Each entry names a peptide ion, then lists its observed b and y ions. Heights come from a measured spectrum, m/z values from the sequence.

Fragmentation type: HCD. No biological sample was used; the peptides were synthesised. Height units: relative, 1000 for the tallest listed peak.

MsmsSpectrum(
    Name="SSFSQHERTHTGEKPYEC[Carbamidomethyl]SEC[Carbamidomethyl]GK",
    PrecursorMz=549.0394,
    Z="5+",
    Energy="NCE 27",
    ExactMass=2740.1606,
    masses=[147.113, 175.071, 204.134, 364.165, 493.208, 565.218, 580.240, 689.967, 722.298, 735.653, 740.270, 772.821, 807.350, 869.313],
    heights=[120, 1000, 135, 256, 201, 240, 492, 267, 303, 351, 374, 231, 319, 153],
    ann=["y1", "b2", "y2", "y3", "y4", "y9^2", "y5", "y17^3", "y12^2", "y18^3", "y6", "y13^2", "y20^3", "y7"]
)

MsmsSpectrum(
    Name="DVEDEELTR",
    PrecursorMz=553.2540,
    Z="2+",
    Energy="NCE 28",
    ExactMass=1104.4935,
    masses=[175.119, 215.103, 276.167, 324.172, 344.145, 389.251, 446.206, 459.172, 495.741, 518.293, 588.215, 647.336, 717.257, 762.363, 891.405],
    heights=[54, 353, 114, 2, 44, 115, 19, 18, 4, 148, 7, 205, 8, 445, 1000],
    ann=["y1", "b2", "y2", "y5^2", "b3", "y3", "y7^2", "b4", "y8^2", "y4", "b5", "y5", "b6", "y6", "y7"]
)

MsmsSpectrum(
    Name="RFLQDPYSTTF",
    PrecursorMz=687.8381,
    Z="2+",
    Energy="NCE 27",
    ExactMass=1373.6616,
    masses=[166.086, 267.134, 304.177, 330.677, 368.182, 379.203, 417.261, 455.214, 460.735, 504.251, 545.319, 554.775, 660.346, 715.330, 757.399, 920.462, 1007.495, 1108.542, 1209.590],
    heights=[290, 670, 23, 25, 56, 334, 72, 29, 114, 123, 247, 20, 1000, 99, 289, 806, 473, 495, 159],
    ann=["y1", "y2", "b2", "b5^2", "y3", "b6^2", "b3", "y4", "b7^2", "b8^2", "b4", "b9^2", "b5", "y6", "b6", "b7", "b8", "b9", "b10"]
)

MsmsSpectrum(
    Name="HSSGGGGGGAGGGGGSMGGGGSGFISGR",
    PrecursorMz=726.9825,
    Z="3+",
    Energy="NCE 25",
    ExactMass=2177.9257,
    masses=[175.119, 225.098, 232.140, 290.166, 319.172, 363.152, 391.662, 420.173, 432.257, 447.725, 448.684, 476.236, 477.195, 483.195, 505.705, 540.216, 541.756, 549.221, 579.325, 585.272, 597.238, 613.783, 614.742, 636.346, 642.294, 643.252, 654.259, 670.804, 671.763, 699.315, 700.274, 723.378, 725.296, 727.826, 772.301, 780.400, 782.318, 837.421, 839.339, 874.346, 894.443, 896.361, 951.464, 953.382, 974.404, 1010.403, 1082.505, 1097.436, 1169.537, 1226.558, 1228.476, 1283.580, 1285.497, 1454.644],
    heights=[40, 64, 133, 25, 373, 78, 69, 107, 188, 33, 120, 125, 167, 40, 170, 484, 109, 268, 69, 56, 92, 37, 68, 259, 38, 99, 111, 48, 70, 88, 54, 136, 230, 75, 26, 190, 121, 208, 135, 50, 384, 88, 1000, 75, 44, 120, 194, 276, 40, 23, 104, 23, 46, 22],
    ann=["y1", "b2", "y2", "y5^2", "y3", "b10^2", "b11^2", "b12^2", "y4", "y10^2", "b13^2", "y11^2", "b14^2", "b6", "b15^2", "b7", "y12^2", "b16^2", "y5", "y13^2", "b8", "y14^2", "b17^2", "y6", "y15^2", "b18^2", "b9", "y16^2", "b19^2", "y17^2", "b20^2", "y7", "b10", "y18^2", "b22^2", "y8", "b11", "y9", "b12", "b24^2", "y10", "b13", "y11", "b14", "b26^2", "b15", "y12", "b16", "y13", "y14", "b17", "y15", "b18", "y18"]
)

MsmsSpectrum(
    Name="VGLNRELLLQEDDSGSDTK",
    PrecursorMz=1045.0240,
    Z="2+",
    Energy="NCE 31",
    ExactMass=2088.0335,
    masses=[147.113, 248.160, 363.187, 450.219, 507.241, 540.325, 594.273, 669.368, 709.300, 782.452, 824.327, 895.536, 953.369, 1008.620, 1081.428, 1136.679, 1194.512, 1265.721, 1307.596, 1380.748, 1495.775, 1841.888],
    heights=[206, 1000, 124, 42, 178, 32, 456, 56, 224, 149, 151, 315, 148, 348, 136, 154, 133, 119, 33, 150, 198, 40],
    ann=["y1", "y2", "y3", "y4", "y5", "b5", "y6", "b6", "y7", "b7", "y8", "b8", "y9", "b9", "y10", "b10", "y11", "b11", "y12", "b12", "b13", "b17"]
)

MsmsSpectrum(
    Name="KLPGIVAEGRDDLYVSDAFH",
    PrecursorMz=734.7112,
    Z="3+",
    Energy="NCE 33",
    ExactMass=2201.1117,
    masses=[156.077, 242.186, 303.145, 339.239, 374.182, 489.209, 509.345, 576.241, 626.338, 675.310, 697.820, 762.342, 764.412, 797.860, 838.373, 847.394, 903.936, 914.976, 932.447, 950.494, 951.457, 980.974, 1037.516, 1066.484, 1394.634],
    heights=[1000, 106, 224, 55, 106, 38, 6, 115, 4, 44, 42, 30, 7, 91, 31, 113, 33, 9, 76, 11, 19, 194, 10, 5, 5],
    ann=["y1", "b2", "y2", "b3", "y3", "y4", "b5", "y5", "b12^2", "y6", "y12^2", "y13^2", "b14^2", "y14^2", "y7", "y15^2", "y16^2", "b17^2", "y17^2", "b18^2", "y8", "y18^2", "y19^2", "y9", "y12"]
)

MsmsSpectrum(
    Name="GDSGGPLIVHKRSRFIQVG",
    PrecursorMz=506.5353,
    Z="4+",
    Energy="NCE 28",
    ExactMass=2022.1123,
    masses=[173.056, 175.108, 442.930, 545.828, 550.670, 569.677, 588.685, 609.341, 614.357, 617.695, 650.034, 663.891, 720.433, 776.975, 825.502, 854.012, 882.523],
    heights=[368, 126, 54, 91, 920, 670, 610, 75, 366, 1000, 87, 741, 763, 332, 319, 168, 97],
    ann=["b2", "y2", "y11^3", "y9^2", "y14^3", "y15^3", "y16^3", "b12^2", "y10^2", "y17^3", "b18^3", "y11^2", "y12^2", "y13^2", "y14^2", "y15^2", "y16^2"]
)

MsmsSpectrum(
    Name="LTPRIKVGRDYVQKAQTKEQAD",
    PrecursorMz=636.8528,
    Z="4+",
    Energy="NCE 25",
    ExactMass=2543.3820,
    masses=[134.045, 205.082, 215.139, 410.196, 445.714, 552.330, 568.849, 576.009, 618.695, 652.378, 691.326, 695.076, 699.914, 738.090, 763.944, 777.424, 780.776, 804.455, 819.384, 827.991, 840.421, 890.421],
    heights=[976, 423, 283, 140, 229, 538, 314, 960, 305, 242, 526, 447, 286, 234, 1000, 193, 603, 306, 569, 719, 379, 503],
    ann=["y1", "y2", "b2", "y7^2", "y8^2", "b14^3", "b10^2", "b15^3", "b16^3", "b17^3", "y6", "b18^3", "b12^2", "b19^3", "b13^2", "y20^3", "b20^3", "b21^3", "y7", "b14^2", "y14^2", "y8"]
)

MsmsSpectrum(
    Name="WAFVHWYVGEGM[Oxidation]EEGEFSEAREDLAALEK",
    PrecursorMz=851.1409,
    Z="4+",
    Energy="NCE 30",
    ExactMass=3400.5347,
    masses=[147.113, 276.155, 389.239, 405.192, 414.203, 460.277, 531.314, 558.306, 622.828, 641.319, 666.344, 739.878, 804.399, 827.399, 832.910, 897.431, 961.953, 990.462, 1089.531, 1115.605, 1146.552, 1206.547],
    heights=[968, 487, 365, 249, 127, 357, 160, 234, 161, 530, 314, 466, 317, 540, 1000, 608, 798, 519, 480, 283, 280, 169],
    ann=["y1", "y2", "y3", "b3", "b6^2", "y4", "y5", "y10^2", "y11^2", "b5", "y12^2", "y13^2", "y14^2", "b6", "y15^2", "y16^2", "y17^2", "b7", "b8", "y10", "b9", "y22^2"]
)